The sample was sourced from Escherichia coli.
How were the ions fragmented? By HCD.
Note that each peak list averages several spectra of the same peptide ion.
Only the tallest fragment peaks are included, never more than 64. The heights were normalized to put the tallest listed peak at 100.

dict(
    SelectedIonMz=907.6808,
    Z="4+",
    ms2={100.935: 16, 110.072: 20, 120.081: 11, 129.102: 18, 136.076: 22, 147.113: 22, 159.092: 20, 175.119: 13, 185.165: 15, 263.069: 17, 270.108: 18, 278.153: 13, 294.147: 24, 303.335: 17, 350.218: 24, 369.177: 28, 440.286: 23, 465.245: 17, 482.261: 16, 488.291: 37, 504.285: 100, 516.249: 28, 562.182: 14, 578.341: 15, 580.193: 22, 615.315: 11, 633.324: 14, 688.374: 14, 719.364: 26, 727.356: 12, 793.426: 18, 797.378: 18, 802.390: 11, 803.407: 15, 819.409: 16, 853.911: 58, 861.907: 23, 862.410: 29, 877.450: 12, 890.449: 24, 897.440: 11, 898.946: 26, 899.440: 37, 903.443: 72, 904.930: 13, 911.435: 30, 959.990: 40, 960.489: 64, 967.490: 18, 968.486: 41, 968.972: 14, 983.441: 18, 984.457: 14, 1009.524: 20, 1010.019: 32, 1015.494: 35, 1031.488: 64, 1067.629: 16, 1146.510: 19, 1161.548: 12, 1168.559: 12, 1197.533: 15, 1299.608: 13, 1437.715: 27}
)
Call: VIHDISEMNRIEPGDVLVTDM(ox)TDPDWEPIM(ox)K
P(correct): 99%
Next best: none
Modifications: oxidation on M21 and oxidation on M30; Intensity explained: 57%; Backbone bonds with an ion: 14 of 30; Protein's organism: Escherichia coli; Residues whose order the peaks leave open: V1-H3, I5-E12, P13-D15, T19-T22, P24-D25, P28-I29
Marked peaks: [(110.072, "imm H"), (129.102, "y1-H2O"), (147.113, "y1"), (159.092, "imm W"), (185.165, "a2"), (263.069, "int DM(ox)"), (270.108, "int PGD"), (294.147, "y2"), (350.218, "b3"), (369.177, "int PGDV"), (440.286, "y4-CH4SO"), (465.245, "b4"), (482.261, "int PGDVL"), (504.285, "y4"), (516.249, "y8^2"), (615.315, "y5-H2O"), (633.324, "y5"), (719.364, "b12^2"), (802.390, "y6-NH3"), (819.409, "y6"), (853.911, "b15^2"), (903.443, "b16^2"), (959.990, "b17^2"), (960.489, "b17^2 iso1"), (967.490, "y8-CH4SO"), (1009.524, "b18^2"), (1010.019, "b18^2 iso1"), (1031.488, "y8"), (1146.510, "y9"), (1437.715, "b12")]